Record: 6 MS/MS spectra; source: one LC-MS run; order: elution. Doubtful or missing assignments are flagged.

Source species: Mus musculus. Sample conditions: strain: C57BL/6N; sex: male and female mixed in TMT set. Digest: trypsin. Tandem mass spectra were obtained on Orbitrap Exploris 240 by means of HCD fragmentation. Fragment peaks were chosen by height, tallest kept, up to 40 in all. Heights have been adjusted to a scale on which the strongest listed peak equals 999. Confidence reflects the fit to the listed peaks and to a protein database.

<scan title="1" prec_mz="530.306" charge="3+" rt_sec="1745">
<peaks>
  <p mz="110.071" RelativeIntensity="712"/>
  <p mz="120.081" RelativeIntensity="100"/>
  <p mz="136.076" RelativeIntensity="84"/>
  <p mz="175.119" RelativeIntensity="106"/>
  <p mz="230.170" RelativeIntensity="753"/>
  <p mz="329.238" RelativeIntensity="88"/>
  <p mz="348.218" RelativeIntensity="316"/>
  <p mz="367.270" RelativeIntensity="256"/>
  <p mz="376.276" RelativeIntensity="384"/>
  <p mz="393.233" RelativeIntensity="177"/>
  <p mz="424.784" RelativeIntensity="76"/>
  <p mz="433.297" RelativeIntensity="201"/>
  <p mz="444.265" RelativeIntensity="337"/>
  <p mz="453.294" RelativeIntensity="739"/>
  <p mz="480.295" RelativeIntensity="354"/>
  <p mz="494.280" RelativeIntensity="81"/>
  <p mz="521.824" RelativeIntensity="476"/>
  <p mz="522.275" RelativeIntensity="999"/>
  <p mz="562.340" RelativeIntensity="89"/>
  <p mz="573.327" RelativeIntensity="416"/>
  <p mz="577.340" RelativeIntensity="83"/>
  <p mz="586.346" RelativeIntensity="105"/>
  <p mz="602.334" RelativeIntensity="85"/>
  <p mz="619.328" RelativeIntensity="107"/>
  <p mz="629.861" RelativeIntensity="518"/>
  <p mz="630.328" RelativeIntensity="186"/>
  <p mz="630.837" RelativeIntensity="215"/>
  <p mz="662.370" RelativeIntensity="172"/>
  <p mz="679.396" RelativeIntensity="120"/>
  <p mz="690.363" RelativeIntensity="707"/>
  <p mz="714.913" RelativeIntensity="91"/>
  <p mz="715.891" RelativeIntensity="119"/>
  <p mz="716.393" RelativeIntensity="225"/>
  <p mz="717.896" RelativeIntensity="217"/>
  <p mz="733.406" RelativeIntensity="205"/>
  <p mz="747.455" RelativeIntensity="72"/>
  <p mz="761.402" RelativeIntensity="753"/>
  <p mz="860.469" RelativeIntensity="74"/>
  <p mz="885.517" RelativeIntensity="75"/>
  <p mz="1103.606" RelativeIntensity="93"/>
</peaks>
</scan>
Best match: [+229.1629]-VN[+0.9840]GELRQEGK[+229.1629], very strong, 99%
Peak labels: intact tag 230.17 | y(8)++ 573.33 | y(1) 376.28 | y(6)++ 480.30 | b(2) 444.27 | y(9)++ 630.84 | y(2) 433.30 | b(4) 630.33 | y(3) 562.34 | b(1) 329.24 | a(4) 602.33

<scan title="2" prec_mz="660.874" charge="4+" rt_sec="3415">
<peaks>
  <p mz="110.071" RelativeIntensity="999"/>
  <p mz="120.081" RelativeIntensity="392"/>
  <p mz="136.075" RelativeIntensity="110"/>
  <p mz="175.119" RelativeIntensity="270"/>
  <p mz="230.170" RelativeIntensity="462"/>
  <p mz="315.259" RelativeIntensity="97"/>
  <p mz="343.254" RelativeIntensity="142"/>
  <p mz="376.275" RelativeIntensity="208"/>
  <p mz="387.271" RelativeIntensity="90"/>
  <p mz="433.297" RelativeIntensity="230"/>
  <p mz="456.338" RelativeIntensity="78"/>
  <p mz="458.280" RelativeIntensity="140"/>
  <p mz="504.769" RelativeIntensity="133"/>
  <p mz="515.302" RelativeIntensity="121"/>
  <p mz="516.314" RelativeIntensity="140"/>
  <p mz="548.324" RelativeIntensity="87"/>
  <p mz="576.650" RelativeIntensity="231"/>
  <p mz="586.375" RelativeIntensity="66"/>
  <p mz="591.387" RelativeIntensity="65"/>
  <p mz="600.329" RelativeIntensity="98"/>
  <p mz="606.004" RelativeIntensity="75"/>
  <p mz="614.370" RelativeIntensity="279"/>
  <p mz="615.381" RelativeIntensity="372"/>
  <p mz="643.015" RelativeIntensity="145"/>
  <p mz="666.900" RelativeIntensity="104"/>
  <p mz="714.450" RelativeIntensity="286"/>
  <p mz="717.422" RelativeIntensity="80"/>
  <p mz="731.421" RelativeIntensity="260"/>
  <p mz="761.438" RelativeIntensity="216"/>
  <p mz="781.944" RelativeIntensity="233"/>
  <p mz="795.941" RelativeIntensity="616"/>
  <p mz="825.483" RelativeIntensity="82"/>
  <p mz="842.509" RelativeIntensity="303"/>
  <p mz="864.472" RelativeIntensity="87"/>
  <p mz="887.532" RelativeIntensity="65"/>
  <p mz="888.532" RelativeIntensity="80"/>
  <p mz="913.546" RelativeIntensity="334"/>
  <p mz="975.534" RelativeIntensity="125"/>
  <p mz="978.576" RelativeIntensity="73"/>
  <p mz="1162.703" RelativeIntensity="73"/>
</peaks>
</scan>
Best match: [+229.1629]-IN[+0.9840]GVFVDK[+229.1629]EEHAQVVELVR, very strong, 99%
Peak labels: imm H 110.07 | b(10)++ 795.94 | intact tag 230.17 | imm F 120.08 | y(5) 615.38 | y(8) 913.55 | y(7) 842.51 | y(6) 714.45 | b(4) 614.37 | y(1) 175.12 | b(9)++ 731.42 | b(11)+++ 576.65 | b(5) 761.44 | b(13)+++ 643.02 | b(1) 343.25 | y(4) 516.31 | b(2) 458.28 | b(7) 975.53 | b(3) 515.30 | b(8)++ 666.90 | b(12)+++ 600.33 | a(1) 315.26 | y(3) 387.27 | b(11)++ 864.47 | y(7)-NH3 825.48 | a(4) 586.38

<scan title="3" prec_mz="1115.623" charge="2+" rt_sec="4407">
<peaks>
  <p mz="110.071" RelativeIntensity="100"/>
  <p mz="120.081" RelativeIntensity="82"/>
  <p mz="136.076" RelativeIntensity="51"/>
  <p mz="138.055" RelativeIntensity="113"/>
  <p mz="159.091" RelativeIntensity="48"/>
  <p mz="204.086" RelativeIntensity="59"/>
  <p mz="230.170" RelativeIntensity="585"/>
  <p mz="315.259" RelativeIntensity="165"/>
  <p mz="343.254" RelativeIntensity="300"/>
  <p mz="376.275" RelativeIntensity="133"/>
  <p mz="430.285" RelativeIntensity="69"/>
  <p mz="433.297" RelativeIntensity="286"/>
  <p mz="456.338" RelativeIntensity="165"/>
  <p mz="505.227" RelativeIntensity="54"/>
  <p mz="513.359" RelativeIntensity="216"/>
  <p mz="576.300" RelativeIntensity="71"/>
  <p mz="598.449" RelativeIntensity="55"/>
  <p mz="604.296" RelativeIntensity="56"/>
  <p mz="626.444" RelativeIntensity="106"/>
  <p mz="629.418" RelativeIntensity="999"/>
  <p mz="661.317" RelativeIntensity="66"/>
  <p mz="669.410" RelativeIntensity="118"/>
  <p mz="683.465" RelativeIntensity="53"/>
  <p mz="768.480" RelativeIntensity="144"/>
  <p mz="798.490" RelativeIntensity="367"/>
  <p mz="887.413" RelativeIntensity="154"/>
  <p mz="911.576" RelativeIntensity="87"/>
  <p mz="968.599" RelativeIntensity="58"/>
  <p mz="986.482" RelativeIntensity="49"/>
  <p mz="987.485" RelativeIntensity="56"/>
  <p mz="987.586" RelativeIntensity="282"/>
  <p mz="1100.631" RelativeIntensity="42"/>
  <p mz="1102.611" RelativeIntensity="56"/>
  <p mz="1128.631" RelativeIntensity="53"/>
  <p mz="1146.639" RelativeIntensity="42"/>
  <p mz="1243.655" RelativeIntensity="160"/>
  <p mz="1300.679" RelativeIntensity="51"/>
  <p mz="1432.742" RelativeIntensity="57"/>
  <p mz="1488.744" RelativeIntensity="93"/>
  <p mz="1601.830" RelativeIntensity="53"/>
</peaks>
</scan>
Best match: [+229.1629]-ILGLGDLGC[+57.0215]N[+0.9840]GMGIPVGK[+229.1629], very strong, 99%
Peak labels: y(4) 629.42 | intact tag 230.17 | b(6) 798.49 | b(1) 343.25 | y(2) 433.30 | y(8) 987.59 | b(3) 513.36 | b(2) 456.34 | a(1) 315.26 | b(10) 1243.66 | y(1) 376.28 | b(4) 626.44 | b(13) 1488.74 | b(7) 911.58 | b(8) 968.60 | y(12) 1432.74 | y(9) 1102.61 | a(4) 598.45 | b(14) 1601.83 | b(5) 683.47 | b(9) 1128.63 | b(11) 1300.68 | a(9) 1100.63

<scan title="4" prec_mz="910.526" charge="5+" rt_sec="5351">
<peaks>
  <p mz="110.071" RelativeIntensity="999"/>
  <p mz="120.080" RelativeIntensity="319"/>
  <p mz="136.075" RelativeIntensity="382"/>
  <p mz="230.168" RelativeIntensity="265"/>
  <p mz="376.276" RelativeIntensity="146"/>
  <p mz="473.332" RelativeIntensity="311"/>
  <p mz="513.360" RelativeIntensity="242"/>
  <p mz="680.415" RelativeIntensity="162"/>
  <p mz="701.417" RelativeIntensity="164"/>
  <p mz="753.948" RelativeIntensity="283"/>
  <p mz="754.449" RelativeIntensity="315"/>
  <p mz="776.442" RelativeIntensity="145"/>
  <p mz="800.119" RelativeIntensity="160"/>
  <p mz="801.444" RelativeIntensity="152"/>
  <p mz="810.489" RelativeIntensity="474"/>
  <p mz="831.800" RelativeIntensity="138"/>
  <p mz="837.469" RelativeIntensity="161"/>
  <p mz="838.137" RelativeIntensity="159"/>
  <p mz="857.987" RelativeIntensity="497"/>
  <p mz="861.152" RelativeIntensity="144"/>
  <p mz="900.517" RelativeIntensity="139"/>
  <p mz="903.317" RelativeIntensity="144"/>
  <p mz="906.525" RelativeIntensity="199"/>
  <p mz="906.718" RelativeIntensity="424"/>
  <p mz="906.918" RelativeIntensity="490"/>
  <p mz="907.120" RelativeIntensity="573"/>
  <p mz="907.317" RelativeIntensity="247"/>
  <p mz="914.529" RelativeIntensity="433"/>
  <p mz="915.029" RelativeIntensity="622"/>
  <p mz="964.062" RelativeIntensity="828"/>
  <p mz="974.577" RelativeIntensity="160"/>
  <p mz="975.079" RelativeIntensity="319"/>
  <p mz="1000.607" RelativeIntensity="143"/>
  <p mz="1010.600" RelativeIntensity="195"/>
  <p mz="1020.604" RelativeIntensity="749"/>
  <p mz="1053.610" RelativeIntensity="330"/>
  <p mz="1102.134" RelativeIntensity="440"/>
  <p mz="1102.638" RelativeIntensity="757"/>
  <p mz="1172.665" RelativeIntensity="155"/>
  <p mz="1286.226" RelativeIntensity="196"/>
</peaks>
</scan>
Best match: [+229.1629]-AVLPAVC[+57.0215]FNRPFLIVIYHTSAQSILFMAK[+229.1629]VNNPK[+229.1629] isolated at M+2, strong, 90%
Peak labels: imm H 110.07 | b(15)++ 964.06 | b(17)++ iso1 1102.64 | b(16)++ 1020.60 | b(14)++ iso1 915.03 | precursor-NH3^5 iso2 907.12 | b(13)++ 857.99 | precursor-NH3^5 iso1 906.92 | y(10)++ 810.49 | b(17)++ 1102.13 | b(14)++ 914.53 | precursor-NH3^5 906.72 | imm Y 136.08 | y(15)++ 1053.61 | imm F 120.08 | y(13)++ iso1 975.08 | y(9)++ iso1 754.45 | y(2) 473.33 | y(9)++ 753.95 | intact tag 230.17 | precursor-NH3^5 iso3 907.32 | b(3) 513.36 | precursor-H2O^5 906.53 | y(4) 701.42 | y(8)++ 680.42 | y(13)++ 974.58 | y(17)++ 1172.67 | b(12)++ 801.44 | y(1) 376.28

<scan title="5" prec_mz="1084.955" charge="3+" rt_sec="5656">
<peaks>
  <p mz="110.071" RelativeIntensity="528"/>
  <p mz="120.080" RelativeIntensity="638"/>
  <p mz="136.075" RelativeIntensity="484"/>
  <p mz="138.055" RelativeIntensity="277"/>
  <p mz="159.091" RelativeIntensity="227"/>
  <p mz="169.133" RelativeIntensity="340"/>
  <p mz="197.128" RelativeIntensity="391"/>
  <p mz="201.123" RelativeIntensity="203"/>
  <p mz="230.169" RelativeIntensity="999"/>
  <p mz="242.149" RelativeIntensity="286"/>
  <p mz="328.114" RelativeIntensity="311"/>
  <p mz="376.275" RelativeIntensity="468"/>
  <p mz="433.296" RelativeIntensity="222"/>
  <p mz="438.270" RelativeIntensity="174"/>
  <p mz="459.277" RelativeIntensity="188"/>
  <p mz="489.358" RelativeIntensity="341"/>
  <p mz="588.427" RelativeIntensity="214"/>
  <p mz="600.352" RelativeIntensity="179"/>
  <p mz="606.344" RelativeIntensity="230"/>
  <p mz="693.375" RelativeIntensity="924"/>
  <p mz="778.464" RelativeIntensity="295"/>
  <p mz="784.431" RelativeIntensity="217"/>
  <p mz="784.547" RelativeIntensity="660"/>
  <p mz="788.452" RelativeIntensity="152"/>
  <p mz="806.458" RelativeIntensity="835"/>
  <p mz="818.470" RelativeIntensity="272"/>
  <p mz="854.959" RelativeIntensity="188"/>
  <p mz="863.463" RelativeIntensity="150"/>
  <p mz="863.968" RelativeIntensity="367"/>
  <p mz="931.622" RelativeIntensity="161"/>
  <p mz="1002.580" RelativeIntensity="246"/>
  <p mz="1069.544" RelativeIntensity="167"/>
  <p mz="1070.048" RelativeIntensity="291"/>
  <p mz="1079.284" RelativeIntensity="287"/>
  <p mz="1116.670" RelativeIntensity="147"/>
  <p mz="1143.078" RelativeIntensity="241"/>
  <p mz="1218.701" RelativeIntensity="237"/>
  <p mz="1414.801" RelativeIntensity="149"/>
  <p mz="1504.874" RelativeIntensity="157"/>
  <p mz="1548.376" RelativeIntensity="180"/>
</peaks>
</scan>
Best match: [+229.1629]-TGAFSIPVIQIVYETLK[+229.1629]DQQEGK[+229.1629] isolated at M+1, strong, 90%
Peak labels: intact tag 230.17 | b(5) 693.38 | b(6) 806.46 | imm F 120.08 | imm Y 136.08 | y(1) 376.28 | a(6) 778.46 | b(8) 1002.58 | b(4) 606.34 | y(2) 433.30 | b(3) 459.28 | internal PVIQ 438.27 | y(9) 1504.87 | b(6)-H2O 788.45

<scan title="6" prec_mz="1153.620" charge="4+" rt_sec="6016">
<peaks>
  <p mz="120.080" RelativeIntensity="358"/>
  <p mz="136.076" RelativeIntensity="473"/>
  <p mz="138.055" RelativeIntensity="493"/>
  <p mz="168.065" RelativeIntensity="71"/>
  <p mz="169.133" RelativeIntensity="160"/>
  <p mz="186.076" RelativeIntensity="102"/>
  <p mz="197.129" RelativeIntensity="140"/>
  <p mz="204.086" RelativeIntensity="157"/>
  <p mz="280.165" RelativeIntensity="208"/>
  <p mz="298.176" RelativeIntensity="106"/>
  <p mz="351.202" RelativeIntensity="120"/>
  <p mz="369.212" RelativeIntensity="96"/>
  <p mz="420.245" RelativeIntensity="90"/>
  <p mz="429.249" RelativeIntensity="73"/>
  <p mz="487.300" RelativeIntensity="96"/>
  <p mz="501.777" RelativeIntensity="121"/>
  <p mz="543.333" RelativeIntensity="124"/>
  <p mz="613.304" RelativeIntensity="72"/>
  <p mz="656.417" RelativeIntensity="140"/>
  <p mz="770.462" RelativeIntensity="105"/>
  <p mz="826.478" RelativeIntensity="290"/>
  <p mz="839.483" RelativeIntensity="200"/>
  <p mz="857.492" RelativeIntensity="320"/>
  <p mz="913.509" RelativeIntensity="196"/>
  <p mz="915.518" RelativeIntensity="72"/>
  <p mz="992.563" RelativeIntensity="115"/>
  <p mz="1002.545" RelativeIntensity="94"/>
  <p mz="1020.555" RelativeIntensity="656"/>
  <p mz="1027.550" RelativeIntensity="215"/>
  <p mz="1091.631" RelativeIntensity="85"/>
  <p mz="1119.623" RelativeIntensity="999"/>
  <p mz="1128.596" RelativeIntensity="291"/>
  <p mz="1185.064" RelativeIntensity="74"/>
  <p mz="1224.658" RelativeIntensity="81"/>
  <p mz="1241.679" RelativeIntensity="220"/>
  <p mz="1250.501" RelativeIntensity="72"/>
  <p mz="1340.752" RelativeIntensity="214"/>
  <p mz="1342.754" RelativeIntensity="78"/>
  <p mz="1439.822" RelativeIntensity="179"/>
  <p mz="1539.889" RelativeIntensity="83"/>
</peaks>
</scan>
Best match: [+229.1629]-LAELNSYVPVTAYTGPLVEDFLSSFQVVVLTNSPLEAQLR isolated at M+2, weak, 45%; alternatively [+229.1629]-LAELNSYVPVTAYTGPLVEDFLSSFQ[+0.9840]VVVLTNSPLEAQLR isolated at M+1, weak, 45%
Either deamidation, or the instrument picked a heavier isotope.
Peak labels for the leading candidate: b(8) 1119.62 | b(7) 1020.56 | imm Y 136.08 | imm F 120.08 | b(6) 857.49 | y(10) 1128.60 | y(7) 826.48 | y(11) 1241.68 | y(9) 1027.55 | y(12) 1340.75 | internal PVT-H2O 280.17 | b(6)-H2O 839.48 | y(8) 913.51 | y(13) 1439.82 | internal VP-CO 169.13 | internal VP 197.13 | b(4) 656.42 | b(3) 543.33 | a(7) 992.56 | internal PVT 298.18 | b(5) 770.46 | y(4) 487.30 | internal PVTA 369.21 | b(7)-H2O 1002.55 | a(8) 1091.63 | y(11)-NH3 1224.66